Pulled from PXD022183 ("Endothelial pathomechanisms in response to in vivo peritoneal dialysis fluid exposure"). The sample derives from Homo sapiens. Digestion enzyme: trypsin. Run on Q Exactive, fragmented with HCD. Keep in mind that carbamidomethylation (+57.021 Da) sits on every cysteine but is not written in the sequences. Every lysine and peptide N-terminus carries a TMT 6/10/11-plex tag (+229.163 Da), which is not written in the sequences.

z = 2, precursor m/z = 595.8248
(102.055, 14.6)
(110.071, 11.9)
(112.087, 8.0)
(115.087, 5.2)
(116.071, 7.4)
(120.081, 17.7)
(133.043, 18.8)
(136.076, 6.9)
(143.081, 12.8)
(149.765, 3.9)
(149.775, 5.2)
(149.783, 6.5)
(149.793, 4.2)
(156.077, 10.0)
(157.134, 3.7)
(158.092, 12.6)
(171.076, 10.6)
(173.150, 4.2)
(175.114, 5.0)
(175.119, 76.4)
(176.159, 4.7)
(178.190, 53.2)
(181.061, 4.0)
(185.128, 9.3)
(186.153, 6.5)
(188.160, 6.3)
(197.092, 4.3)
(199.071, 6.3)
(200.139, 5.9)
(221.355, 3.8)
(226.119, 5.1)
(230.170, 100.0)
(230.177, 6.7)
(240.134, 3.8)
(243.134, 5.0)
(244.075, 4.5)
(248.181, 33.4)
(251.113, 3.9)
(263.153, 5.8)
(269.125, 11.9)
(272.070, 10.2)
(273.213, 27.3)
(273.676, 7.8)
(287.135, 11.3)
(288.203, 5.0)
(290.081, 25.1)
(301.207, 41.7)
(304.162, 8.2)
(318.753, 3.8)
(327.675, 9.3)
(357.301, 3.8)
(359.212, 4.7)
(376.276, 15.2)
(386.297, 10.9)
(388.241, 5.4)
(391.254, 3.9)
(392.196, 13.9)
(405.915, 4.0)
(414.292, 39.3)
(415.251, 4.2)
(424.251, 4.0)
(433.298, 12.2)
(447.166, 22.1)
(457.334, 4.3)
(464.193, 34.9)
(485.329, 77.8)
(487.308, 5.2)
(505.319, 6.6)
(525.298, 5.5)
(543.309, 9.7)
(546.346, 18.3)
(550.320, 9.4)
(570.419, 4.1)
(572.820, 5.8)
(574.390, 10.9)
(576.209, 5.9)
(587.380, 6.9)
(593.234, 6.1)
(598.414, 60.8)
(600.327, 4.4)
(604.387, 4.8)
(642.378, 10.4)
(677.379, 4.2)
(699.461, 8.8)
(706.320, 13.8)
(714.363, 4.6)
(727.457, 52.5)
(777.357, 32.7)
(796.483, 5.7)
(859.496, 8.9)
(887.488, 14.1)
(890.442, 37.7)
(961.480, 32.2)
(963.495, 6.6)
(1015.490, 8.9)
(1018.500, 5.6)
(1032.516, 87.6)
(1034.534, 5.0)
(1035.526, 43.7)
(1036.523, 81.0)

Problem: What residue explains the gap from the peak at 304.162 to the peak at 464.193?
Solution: The gap amounts to 160.031; the matching residue is cysteine (C) with carbamidomethylation at residue mass 160.031.

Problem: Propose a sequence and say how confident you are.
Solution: ALALECER
Estimated confidence: very high, 99%

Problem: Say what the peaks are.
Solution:
E immonium 102.055
R-NH3 immonium 112.087
C(cam) immonium 133.043
y1-NH3 158.092
y1 175.119
whole tag 230.170
a1 273.213
y2-NH3 287.135
b1 301.207
y2 304.162
a2 386.297
b2 414.292
y3-NH3 447.166
a3 457.334
y3 464.193
b3 485.329
a4 570.419
y4-NH3 576.209
y4 593.234
b4 598.414
a5 699.461
y5 706.320
b5 727.457
y6 777.357
a6 859.496
b6 887.488
y7 890.442